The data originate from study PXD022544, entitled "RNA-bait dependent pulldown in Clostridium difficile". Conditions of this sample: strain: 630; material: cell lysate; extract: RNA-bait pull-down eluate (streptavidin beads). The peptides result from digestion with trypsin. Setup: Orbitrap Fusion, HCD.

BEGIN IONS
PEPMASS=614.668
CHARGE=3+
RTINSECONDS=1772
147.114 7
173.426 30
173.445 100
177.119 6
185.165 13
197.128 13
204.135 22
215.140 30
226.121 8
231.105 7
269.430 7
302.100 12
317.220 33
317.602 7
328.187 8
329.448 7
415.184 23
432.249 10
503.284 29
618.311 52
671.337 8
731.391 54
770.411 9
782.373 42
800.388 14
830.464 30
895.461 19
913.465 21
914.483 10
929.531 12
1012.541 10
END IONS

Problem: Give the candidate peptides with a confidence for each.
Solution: ELAENKDIVVLDADLGK
Reliability: 0.99
Other candidates: nothing close

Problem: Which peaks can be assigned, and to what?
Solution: 147.114 -> y1, 204.135 -> y2, 215.140 -> a2, 302.100 -> internal DAD, 317.220 -> y3, 328.187 -> internal DIV, 415.184 -> internal LDAD, 432.249 -> y4, 503.284 -> y5, 618.311 -> y6, 731.391 -> y7, 782.373 -> b7-H2O, 800.388 -> b7, 830.464 -> y8, 895.461 -> b8-H2O, 913.465 -> b8, 929.531 -> y9, 1012.541 -> b9

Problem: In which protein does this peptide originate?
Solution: Transketolase, central and C-terminal (Sedoheptulose-7-phosphate:D-glyceraldehyde-3-phosphate glycolaldehydetransferase) (tkt', Q185J5), residues 15 to 31.

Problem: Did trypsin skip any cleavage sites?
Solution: 1 found, after K6.

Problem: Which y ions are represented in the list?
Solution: y1, y2, y3, y4, y5, y6, y7, y8 and y9.